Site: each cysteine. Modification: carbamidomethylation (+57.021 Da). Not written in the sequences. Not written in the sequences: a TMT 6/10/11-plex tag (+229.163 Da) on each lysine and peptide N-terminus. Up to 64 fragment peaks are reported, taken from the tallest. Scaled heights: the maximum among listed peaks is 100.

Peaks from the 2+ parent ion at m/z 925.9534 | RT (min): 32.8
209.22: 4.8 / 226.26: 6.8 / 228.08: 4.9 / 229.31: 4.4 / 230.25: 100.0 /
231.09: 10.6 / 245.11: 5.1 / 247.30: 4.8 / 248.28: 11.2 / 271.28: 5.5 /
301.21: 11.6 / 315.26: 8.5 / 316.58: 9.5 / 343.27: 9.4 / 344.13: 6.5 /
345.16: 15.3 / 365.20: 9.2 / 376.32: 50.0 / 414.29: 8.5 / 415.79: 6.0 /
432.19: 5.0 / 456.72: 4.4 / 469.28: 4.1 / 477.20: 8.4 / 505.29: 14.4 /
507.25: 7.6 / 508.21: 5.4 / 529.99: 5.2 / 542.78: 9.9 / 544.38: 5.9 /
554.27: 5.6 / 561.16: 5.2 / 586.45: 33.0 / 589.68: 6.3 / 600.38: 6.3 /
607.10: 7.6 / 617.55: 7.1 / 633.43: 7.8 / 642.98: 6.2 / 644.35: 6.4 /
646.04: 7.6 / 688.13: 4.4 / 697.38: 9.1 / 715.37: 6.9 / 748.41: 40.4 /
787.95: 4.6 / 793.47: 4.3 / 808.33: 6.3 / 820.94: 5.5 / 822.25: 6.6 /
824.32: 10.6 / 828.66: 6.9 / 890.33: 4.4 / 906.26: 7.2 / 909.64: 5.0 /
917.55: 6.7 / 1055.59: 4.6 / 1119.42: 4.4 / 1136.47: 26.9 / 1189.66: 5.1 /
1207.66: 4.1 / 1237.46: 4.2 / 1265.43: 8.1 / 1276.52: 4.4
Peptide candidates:
* DCQDWSDEPIK, 99%
Modified residues: only the fixed ones | Formula: C74[13C]8H125N17[15N]2O27S | Calculated monoisotopic mass: 1849.8922 Da | Intensity explained: 34% | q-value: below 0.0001 | Organism: Mus musculus | Measured neutral mass: 1849.892 Da | Residues the ladder does not order: W5-S6, P9-I10
Identified fragments: 376.32 (y1), 586.45 (y3), 715.37 (y4), 415.79 (y5^2+), 345.16 (b1), 505.29 (b2), 633.43 (b3), 748.41 (b4), 1136.47 (b7), 1265.43 (b8), 1119.42 (b7-17), 477.20 (a2)

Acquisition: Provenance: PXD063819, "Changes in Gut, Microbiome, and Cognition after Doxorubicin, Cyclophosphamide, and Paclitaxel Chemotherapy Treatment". Sample: Mus musculus. Proteins were cut into peptides with trypsin. Mass spectrometer: Orbitrap Eclipse. Fragment masses are of low resolution, good to about 0.5 m/z.